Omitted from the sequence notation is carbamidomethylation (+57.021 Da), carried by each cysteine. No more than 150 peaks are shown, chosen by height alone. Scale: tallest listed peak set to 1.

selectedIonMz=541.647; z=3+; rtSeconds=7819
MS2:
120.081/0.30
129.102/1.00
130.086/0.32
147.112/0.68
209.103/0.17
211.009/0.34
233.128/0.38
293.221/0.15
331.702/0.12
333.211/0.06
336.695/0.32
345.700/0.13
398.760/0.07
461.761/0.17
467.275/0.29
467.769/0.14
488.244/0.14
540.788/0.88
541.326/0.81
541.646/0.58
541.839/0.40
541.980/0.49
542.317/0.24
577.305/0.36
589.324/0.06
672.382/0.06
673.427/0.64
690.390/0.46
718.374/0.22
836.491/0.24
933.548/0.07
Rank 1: ERYKLPYGAVISVK
Posterior probability: 99%
PTMs: none | Elemental formula: C76H123N19O20 | Explained intensity: 58% | From protein: DNA-directed RNA polymerase subunit beta' (rpoC, Q88QP1) | Location: 993-1006 | Species: Pseudomonas putida | Measured neutral mass: 1621.919 Da
Assignments: 129.102 y1-H2O | 130.086 y1-NH3 | 147.112 y1 | 333.211 y3 | 336.695 b5-H2O^2 | 345.700 b5^2 | 467.275 y9^2 | 541.646 prec^3 | 541.980 prec^3 13C | 542.317 prec^3 13C2 | 577.305 b4 | 589.324 b10^2 | 672.382 b5-H2O | 673.427 y7 | 690.390 b5 | 836.491 y8 | 933.548 y9

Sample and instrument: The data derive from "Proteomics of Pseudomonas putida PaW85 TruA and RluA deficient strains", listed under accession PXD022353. Organism(s): Pseudomonas putida KT2440. Recorded for this sample: strain: PaW85 (KT2440 isogenic); material: whole cells; genotype: rluA deletion; medium: M9 glucose + casamino acids; time: mid-log phase. The protein sample was treated with trypsin for digestion. Note that the instrument was LTQ Orbitrap XL.